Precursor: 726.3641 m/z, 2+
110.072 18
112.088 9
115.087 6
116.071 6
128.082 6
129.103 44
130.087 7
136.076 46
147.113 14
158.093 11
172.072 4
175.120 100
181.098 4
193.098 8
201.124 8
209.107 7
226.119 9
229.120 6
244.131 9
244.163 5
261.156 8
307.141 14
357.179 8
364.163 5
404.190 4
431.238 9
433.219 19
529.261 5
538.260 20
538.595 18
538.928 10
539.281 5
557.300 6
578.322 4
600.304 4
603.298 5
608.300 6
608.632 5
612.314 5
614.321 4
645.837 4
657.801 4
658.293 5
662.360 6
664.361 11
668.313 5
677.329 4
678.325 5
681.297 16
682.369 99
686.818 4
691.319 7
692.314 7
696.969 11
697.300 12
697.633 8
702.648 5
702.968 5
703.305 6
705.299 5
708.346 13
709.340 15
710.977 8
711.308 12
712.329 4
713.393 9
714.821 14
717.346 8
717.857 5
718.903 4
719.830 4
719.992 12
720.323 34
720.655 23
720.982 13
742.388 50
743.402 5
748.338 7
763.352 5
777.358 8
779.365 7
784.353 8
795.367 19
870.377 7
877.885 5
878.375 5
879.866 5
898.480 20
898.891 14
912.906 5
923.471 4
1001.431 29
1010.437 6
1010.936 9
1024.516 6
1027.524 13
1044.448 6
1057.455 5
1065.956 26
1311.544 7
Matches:
- VEQATKP(ox)SFESGR	0.60
Neutral mass: 1450.714 Da
Peaks accounted for: y1 +R = 175.12, y7 = 795.37, y8 +K = 923.47, y9 +T = 1024.52, y11²⁺ +QA = 612.31, b2 +VE = 229.12, b3 +Q = 357.18, b5 +AT = 529.26, y1-NH3 = 158.09, y7-H2O = 777.36, y10-H2O²⁺ = 539.28, y11-H2O²⁺ = 603.30, y12-NH3²⁺ = 668.31, a2 = 201.12, precursor-H2O²⁺ = 717.35, precursor-NH3²⁺ = 717.86, Imm-R-NH3 = 112.09

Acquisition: Sample organism: Homo sapiens. Proteolysis was carried out with trypsin. Fragmentation by HCD; spectra measured on Q Exactive HF-X.